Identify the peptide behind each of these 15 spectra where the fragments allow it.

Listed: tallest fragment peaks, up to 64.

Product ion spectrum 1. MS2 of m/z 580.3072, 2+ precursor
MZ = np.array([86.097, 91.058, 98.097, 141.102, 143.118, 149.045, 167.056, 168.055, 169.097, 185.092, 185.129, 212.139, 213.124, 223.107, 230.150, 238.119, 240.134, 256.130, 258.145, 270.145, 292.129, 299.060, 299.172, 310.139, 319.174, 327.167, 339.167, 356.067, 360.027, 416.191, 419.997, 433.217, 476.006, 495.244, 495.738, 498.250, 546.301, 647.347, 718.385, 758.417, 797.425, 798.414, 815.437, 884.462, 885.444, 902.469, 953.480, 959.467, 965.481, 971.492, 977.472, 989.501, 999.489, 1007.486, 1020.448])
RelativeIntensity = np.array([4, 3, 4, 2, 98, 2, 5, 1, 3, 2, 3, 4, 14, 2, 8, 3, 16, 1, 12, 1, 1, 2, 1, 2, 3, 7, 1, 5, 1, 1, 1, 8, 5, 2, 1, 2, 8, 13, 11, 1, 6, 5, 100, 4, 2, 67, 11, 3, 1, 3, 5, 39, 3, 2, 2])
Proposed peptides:
1. (+43.01)-ITSEGGVAAGVR, 0.35
2. another sequence or form, 0.65
Annotated peaks: 815.437 (y9) | 902.469 (y10) | 258.145 (b2) | 797.425 (y9-H2O) | 798.414 (y9-NH3) | 884.462 (y10-H2O) | 885.444 (y10-NH3) | 240.134 (b2-H2O) | 327.167 (b3-H2O) | 230.150 (a2) | 299.172 (int GVAA) | 86.097 (Imm-L/I)

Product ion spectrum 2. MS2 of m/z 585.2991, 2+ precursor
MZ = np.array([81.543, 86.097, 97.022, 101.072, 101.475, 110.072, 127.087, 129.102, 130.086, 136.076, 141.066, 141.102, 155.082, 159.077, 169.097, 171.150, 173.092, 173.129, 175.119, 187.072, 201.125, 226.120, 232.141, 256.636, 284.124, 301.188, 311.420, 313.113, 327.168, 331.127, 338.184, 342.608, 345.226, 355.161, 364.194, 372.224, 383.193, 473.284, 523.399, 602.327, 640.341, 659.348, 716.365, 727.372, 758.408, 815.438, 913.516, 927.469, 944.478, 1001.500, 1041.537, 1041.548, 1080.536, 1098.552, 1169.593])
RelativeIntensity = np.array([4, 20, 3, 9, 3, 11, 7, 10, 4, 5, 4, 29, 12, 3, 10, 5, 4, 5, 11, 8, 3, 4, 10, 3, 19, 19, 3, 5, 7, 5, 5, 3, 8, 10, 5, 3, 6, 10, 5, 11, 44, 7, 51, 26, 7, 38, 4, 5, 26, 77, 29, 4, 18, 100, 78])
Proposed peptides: unknown

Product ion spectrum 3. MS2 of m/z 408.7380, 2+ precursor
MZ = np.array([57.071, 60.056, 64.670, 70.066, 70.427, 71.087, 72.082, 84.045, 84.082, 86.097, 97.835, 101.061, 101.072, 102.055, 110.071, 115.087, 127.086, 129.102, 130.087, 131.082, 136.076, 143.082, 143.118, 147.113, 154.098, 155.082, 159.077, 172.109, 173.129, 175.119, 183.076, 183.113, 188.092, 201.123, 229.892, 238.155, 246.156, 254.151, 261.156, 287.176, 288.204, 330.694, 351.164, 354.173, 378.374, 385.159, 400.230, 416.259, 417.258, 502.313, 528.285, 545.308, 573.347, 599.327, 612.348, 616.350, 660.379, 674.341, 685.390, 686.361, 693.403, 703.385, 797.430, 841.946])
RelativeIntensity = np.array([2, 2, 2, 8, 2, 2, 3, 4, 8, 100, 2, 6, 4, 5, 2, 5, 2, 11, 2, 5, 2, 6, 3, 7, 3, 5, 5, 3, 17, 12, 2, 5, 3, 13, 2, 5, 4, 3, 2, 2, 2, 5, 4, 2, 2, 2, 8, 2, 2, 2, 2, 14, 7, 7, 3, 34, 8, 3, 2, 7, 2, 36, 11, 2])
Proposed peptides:
1. ISAQK(+43.01)AR, 0.90
PTMs: carbamylation on K5
Molecular formula: C33H61N13O11
Bond coverage: 6 of 6
Annotated peaks: 175.119 (y1) | 246.156 (y2) | 417.258 (y3) | 545.308 (y4) | 616.350 (y5) | 703.385 (y6) | 201.123 (b2) | 528.285 (y4-NH3) | 599.327 (y5-NH3) | 686.361 (y6-NH3) | 183.113 (b2-H2O) | 254.151 (b3-H2O) | 173.129 (a2) | 400.230 (p-NH3^2) | 131.082 (int SA-CO) | 159.077 (int SA) | 84.045 (Imm-Q-NH3) | 86.097 (Imm-L/I) | 101.072 (Imm-Q)

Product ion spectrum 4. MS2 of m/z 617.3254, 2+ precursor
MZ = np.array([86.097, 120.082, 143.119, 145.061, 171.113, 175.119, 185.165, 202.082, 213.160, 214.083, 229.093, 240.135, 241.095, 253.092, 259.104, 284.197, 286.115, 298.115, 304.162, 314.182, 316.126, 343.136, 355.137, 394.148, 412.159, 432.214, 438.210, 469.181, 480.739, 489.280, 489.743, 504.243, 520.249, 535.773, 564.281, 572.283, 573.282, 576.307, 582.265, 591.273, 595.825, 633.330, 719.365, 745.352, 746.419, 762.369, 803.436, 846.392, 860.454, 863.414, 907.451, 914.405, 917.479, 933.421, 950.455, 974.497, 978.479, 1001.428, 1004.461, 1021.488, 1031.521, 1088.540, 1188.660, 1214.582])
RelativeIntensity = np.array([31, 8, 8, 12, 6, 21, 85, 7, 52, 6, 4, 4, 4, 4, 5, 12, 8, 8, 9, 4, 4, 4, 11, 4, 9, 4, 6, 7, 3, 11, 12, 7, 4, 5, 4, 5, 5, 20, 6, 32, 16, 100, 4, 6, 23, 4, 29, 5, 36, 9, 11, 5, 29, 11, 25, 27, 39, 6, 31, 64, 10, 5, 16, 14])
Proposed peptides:
1. VIASTK(+43.01)SAEER, 0.90
PTMs: carbamylation on K6
Molecular formula: C50H88N16O20
Bond coverage: 8 of 10
Annotated peaks: 175.119 (y1) | 304.162 (y2) | 504.243 (y4) | 591.273 (y5) | 762.369 (y6) | 863.414 (y7) | 432.214 (y7^2) | 950.455 (y8) | 1021.488 (y9) | 213.160 (b2) | 284.197 (b3) | 745.352 (y6-NH3) | 846.392 (y7-NH3) | 933.421 (y8-NH3) | 1004.461 (y9-NH3) | 185.165 (a2) | 86.097 (Imm-L/I)

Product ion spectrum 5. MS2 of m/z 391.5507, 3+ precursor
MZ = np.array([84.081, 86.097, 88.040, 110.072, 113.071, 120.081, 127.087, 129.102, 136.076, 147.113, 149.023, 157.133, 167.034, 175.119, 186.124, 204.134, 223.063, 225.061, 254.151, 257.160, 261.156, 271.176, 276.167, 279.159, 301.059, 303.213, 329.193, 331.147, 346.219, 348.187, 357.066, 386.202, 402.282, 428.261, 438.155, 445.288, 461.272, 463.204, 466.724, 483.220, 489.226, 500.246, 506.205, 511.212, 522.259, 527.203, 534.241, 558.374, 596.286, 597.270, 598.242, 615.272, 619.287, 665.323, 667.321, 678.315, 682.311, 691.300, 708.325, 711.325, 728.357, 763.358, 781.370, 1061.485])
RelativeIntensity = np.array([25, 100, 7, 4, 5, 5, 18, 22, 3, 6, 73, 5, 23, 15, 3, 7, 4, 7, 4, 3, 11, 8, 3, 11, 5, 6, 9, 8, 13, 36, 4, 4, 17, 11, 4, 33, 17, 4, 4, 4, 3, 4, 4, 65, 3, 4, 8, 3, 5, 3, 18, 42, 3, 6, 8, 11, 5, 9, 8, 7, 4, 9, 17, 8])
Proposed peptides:
1. KGAENDLVK(+43.01)R, 0.90
PTMs: carbamylation on K9
Molecular formula: C48H85N17O17
Bond coverage: 8 of 9
Annotated peaks: 175.119 (y1) | 346.219 (y2) | 445.288 (y3) | 558.374 (y4) | 186.124 (b2) | 257.160 (b3) | 386.202 (b4) | 500.246 (b5) | 615.272 (b6) | 728.357 (b7) | 329.193 (y2-NH3) | 428.261 (y3-NH3) | 271.176 (y4-NH3^2) | 120.081 (b3-H2O^2) | 483.220 (b5-NH3) | 598.242 (b6-NH3) | 711.325 (b7-NH3) | 84.081 (Imm-K-NH3) | 86.097 (Imm-L/I) | 88.040 (Imm-D)

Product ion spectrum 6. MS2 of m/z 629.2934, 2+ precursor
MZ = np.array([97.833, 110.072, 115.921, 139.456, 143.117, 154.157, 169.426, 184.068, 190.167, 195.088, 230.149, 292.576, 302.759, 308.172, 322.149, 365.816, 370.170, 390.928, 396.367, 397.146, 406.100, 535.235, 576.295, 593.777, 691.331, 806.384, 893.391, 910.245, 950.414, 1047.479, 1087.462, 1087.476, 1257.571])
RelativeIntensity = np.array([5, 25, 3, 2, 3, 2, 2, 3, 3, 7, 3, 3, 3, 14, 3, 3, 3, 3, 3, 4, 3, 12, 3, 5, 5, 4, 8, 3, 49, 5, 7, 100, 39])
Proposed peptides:
1. AVHGSDSEASAAR, 0.80
2. another sequence or form, 0.20
Annotated peaks: 691.331 (y7) | 893.391 (y9) | 950.414 (y10) | 1087.476 (y11) | 593.777 (y12^2) | 308.172 (b3) | 535.235 (y11-H2O^2) | 143.117 (a2) | 195.088 (int HG) | 397.146 (int HGSD) | 110.072 (Imm-H)

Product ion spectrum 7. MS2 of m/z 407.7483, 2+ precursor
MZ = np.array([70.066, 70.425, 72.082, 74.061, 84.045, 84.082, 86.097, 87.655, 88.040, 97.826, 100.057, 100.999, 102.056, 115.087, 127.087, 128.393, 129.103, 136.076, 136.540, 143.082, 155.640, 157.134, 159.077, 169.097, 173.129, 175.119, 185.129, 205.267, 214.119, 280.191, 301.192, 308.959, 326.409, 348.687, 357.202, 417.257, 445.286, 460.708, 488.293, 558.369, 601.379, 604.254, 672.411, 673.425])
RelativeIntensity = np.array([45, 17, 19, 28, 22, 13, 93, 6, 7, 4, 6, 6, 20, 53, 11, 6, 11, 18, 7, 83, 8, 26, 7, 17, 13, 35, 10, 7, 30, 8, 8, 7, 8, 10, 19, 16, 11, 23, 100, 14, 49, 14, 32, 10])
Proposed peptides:
1. AAALAK(+43.01)AR, 0.85
2. another sequence or form, 0.15
PTMs: carbamylation on K6
Molecular formula: C34H63N13O10
Bond coverage: 5 of 7
Annotated peaks: 175.119 (y1) | 417.257 (y3) | 488.293 (y4) | 601.379 (y5) | 301.192 (y5^2) | 672.411 (y6) | 143.082 (b2) | 214.119 (b3) | 115.087 (a2) | 157.134 (int AL-CO) | 185.129 (int AL) | 86.097 (Imm-L/I)

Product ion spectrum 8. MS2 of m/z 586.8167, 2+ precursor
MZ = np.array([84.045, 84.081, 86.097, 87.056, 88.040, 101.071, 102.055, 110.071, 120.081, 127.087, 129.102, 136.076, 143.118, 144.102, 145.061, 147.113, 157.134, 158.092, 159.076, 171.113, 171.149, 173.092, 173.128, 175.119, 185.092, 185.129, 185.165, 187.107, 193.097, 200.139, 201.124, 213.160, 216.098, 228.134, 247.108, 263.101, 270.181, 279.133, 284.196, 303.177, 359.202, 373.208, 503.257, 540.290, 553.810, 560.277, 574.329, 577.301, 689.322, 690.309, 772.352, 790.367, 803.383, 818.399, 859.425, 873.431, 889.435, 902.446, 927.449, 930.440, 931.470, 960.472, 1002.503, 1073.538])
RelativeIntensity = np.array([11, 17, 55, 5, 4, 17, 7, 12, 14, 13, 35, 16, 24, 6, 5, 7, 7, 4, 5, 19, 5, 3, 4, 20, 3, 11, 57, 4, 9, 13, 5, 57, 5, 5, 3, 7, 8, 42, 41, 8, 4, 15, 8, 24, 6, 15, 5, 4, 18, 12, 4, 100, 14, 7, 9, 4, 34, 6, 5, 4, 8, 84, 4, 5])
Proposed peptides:
1. VLAVTEAE(+57.02)QR, 0.55
2. VLAVTE(+57.02)AEQR, 0.20
3. another sequence or form, 0.25
The fragments leave the site open.
Annotated peaks for the first candidate: 175.119 (y1) | 303.177 (y2) | 560.277 (y4) | 689.322 (y5) | 790.367 (y6) | 889.435 (y7) | 960.472 (y8) | 213.160 (b2) | 284.196 (b3) | 158.092 (y1-NH3) | 772.352 (y6-H2O) | 185.165 (a2) | 143.118 (int AV-CO) | 157.134 (int LA-CO) | 171.113 (int AV) | 173.128 (int VT-CO) | 185.129 (int LA) | 201.124 (int VT) | 84.045 (Imm-E-H2O) | 86.097 (Imm-L/I) | 101.071 (Imm-Q) | 102.055 (Imm-E)

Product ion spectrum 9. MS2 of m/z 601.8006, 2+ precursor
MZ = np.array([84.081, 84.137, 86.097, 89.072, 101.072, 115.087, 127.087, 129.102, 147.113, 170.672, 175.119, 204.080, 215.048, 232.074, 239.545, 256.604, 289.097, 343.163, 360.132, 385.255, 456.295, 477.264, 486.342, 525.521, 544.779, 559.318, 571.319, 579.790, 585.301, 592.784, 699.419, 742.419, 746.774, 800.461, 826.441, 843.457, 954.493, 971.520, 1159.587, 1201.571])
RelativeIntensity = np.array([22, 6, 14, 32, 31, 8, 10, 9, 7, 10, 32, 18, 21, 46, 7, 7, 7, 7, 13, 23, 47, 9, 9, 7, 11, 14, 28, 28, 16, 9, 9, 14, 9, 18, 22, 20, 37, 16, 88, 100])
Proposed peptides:
1. AC(+57.02)QTK(+43.01)DAPIR, 0.90
PTMs: carbamidomethylation on C2 and carbamylation on K5
Molecular formula: C48H83N17O17S
Bond coverage: 7 of 9
Annotated peaks: 175.119 (y1) | 385.255 (y3) | 456.295 (y4) | 571.319 (y5) | 742.419 (y6) | 843.457 (y7) | 971.520 (y8) | 232.074 (b2) | 360.132 (b3) | 826.441 (y7-NH3) | 954.493 (y8-NH3) | 477.264 (y8-H2O^2) | 204.080 (a2) | 289.097 (int C(+57.02)Q) | 86.097 (Imm-L/I) | 101.072 (Imm-Q)

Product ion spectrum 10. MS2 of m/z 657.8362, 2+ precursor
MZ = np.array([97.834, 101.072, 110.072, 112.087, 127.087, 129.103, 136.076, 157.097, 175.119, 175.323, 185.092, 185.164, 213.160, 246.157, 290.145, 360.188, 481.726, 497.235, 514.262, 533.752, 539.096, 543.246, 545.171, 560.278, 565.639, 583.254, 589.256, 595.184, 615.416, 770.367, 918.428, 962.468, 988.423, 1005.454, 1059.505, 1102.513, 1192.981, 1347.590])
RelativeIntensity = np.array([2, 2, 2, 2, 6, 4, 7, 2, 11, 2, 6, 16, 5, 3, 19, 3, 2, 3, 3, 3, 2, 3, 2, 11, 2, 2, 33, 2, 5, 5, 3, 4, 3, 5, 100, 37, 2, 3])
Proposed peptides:
1. VLPSSAK(+43.01)PSDDR, 0.85
2. another sequence or form, 0.15
PTMs: carbamylation on K7
Molecular formula: C54H91N17O21
Bond coverage: 6 of 11
Annotated peaks: 175.119 (y1) | 290.145 (y2) | 589.256 (y5) | 918.428 (y8) | 1005.454 (y9) | 1102.513 (y10) | 213.160 (b2) | 543.246 (y10-NH3^2) | 185.164 (a2) | 157.097 (int PS-CO) | 185.092 (int PS) | 514.262 (int PSSAK(+43.01)) | 112.087 (Imm-R-NH3)

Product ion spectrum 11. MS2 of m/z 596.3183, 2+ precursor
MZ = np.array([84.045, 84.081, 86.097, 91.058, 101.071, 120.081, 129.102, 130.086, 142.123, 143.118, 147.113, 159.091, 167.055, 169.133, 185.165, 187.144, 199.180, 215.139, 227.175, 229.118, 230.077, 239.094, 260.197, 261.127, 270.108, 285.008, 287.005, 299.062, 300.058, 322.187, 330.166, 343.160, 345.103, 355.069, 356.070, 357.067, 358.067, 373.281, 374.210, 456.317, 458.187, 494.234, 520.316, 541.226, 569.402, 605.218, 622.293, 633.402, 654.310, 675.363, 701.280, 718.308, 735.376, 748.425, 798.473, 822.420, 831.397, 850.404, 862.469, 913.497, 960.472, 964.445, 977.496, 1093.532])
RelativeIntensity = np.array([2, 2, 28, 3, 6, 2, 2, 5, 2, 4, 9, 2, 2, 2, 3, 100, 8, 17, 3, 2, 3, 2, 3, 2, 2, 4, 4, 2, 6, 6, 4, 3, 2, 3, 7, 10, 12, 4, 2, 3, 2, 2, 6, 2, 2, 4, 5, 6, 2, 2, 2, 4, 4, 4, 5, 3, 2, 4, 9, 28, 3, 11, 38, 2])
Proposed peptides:
1. LLNDIQGDFR via the M+1 peak, 0.70
2. another sequence or form, 0.30
Annotated peaks: 322.187 (y2) | 494.234 (y4) | 622.293 (y5) | 735.376 (y6) | 850.404 (y7) | 964.445 (y8) | 227.175 (b2) | 199.180 (a2) | 84.045 (Imm-Q-NH3) | 86.097 (Imm-L/I) | 101.071 (Imm-Q) | 120.081 (Imm-F)

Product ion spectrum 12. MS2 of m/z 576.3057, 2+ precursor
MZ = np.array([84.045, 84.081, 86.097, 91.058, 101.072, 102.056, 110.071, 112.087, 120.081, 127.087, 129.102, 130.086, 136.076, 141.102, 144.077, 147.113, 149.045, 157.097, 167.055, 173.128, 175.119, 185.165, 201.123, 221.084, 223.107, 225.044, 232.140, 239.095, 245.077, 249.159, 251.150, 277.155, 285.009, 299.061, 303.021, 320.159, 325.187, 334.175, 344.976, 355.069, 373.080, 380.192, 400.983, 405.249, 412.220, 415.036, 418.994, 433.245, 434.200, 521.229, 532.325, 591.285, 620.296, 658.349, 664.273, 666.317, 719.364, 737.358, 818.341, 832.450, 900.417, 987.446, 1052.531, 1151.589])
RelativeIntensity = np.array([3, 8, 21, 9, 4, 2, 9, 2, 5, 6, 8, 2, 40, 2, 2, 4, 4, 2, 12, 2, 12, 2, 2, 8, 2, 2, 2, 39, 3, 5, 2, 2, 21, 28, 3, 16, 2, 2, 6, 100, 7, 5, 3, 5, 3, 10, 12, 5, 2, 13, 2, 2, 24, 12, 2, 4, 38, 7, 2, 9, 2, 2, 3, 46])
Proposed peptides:
1. VGYIVVSSD(+57.02)R, 0.70
2. another sequence or form, 0.30
Annotated peaks: 175.119 (y1) | 434.200 (y3) | 521.229 (y4) | 620.296 (y5) | 719.364 (y6) | 832.450 (y7) | 1052.531 (y9) | 157.097 (b2) | 320.159 (b3) | 433.245 (b4) | 129.102 (a2) | 405.249 (a4) | 334.175 (int GYI) | 86.097 (Imm-L/I) | 112.087 (Imm-R-NH3) | 136.076 (Imm-Y)

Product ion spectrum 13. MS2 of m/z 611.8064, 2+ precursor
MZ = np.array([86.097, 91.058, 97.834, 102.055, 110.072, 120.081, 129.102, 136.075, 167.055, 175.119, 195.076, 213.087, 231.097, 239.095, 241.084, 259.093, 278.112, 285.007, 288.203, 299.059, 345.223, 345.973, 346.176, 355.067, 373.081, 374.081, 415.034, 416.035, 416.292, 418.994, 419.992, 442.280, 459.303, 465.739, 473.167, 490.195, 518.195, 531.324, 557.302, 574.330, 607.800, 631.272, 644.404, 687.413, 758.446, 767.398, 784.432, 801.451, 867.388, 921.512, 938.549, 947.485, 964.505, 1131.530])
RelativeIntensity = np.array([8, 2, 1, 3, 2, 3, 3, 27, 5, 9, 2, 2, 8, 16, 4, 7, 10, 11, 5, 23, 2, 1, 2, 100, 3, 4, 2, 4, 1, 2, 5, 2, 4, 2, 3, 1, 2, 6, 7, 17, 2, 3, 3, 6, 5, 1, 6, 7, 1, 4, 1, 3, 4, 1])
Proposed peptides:
1. EEYNIDK(+43.01)LR, 0.90
PTMs: carbamylation on K7
Molecular formula: C52H83N15O19
Bond coverage: 7 of 8
Annotated peaks: 175.119 (y1) | 288.203 (y2) | 459.303 (y3) | 574.330 (y4) | 687.413 (y5) | 801.451 (y6) | 259.093 (b2) | 442.280 (y3-NH3) | 557.302 (y4-NH3) | 784.432 (y6-NH3) | 947.485 (y7-NH3) | 241.084 (b2-H2O) | 631.272 (b5-H2O) | 102.055 (a1) | 231.097 (a2) | 86.097 (Imm-L/I) | 136.075 (Imm-Y)

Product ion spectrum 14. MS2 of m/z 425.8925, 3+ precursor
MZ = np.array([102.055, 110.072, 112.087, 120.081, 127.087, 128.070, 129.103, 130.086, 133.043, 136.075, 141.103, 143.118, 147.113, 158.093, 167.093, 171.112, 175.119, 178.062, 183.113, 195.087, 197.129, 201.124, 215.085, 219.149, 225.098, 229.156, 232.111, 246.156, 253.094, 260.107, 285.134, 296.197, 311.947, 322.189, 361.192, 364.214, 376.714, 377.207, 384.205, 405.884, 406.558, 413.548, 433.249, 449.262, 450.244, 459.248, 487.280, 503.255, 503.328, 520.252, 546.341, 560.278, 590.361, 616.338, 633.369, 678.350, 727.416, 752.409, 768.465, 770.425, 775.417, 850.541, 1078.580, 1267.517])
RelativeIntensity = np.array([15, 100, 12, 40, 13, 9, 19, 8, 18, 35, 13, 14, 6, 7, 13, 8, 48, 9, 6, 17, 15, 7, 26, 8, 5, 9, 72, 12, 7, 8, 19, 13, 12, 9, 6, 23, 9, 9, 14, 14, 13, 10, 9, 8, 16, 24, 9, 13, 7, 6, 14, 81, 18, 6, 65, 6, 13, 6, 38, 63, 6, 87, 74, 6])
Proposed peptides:
1. C(+57.02)VVFHSLSK(+43.01)R, 0.90
PTMs: carbamidomethylation on C1 and carbamylation on K9
Molecular formula: C55H90N18O15S
Bond coverage: 7 of 9
Annotated peaks: 175.119 (y1) | 433.249 (y3) | 546.341 (y4) | 633.369 (y5) | 770.425 (y6) | 459.248 (y7^2) | 260.107 (b2) | 158.093 (y1-NH3) | 616.338 (y5-NH3) | 752.409 (y6-H2O) | 376.714 (y6-H2O^2) | 377.207 (y6-NH3^2) | 450.244 (y7-H2O^2) | 133.043 (a1) | 232.111 (a2) | 384.205 (int VFH) | 110.072 (Imm-H) | 112.087 (Imm-R-NH3) | 120.081 (Imm-F)

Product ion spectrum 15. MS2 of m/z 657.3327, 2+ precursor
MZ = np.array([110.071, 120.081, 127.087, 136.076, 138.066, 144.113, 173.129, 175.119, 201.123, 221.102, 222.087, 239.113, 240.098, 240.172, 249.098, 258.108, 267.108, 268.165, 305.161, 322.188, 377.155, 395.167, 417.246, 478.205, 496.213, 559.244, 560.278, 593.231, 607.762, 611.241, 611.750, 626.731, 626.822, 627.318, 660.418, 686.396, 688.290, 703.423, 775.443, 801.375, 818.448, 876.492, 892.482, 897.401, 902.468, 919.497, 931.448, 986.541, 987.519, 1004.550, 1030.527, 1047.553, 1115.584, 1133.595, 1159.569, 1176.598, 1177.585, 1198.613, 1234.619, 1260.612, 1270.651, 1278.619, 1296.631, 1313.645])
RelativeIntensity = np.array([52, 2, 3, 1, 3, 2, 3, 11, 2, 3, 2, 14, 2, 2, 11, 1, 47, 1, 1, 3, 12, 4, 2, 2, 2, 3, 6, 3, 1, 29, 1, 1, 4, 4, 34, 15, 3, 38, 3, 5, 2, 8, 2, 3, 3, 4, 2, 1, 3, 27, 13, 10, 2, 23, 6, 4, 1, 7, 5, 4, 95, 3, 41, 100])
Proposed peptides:
1. HEQTDPK(+43.01)IFR, 0.85
2. another sequence or form, 0.15
PTMs: carbamylation on K7
Molecular formula: C57H88N18O18
Bond coverage: 7 of 9
Annotated peaks: 175.119 (y1) | 322.188 (y2) | 703.423 (y5) | 818.448 (y6) | 919.497 (y7) | 1047.553 (y8) | 1176.598 (y9) | 267.108 (b2) | 395.167 (b3) | 496.213 (b4) | 611.241 (b5) | 305.161 (y2-NH3) | 686.396 (y5-NH3) | 902.468 (y7-NH3) | 1030.527 (y8-NH3) | 1159.569 (y9-NH3) | 249.098 (b2-H2O) | 377.155 (b3-H2O) | 478.205 (b4-H2O) | 593.231 (b5-H2O) | 239.113 (a2) | 240.098 (int EQ-H2O) | 258.108 (int EQ) | 110.071 (Imm-H) | 120.081 (Imm-F)

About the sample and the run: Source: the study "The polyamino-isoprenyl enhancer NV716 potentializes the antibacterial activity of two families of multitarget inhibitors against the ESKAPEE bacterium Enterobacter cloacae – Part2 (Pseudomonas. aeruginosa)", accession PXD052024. The material is from Pseudomonas aeruginosa BWHPSA046. Target proteins of the cyclophostin/cyclipostin analog inhibitor probe CyC32yne were captured from a total lysate of Pseudomonas aeruginosa PAO1 by click-chemistry activity-based protein profiling. Probe-treated lysate was compared with a DMSO control lysate by label-free proteomics. For digestion, trypsin was used. MS instrument: Q Exactive Plus. Note that fragments of known charge are reported as if singly charged.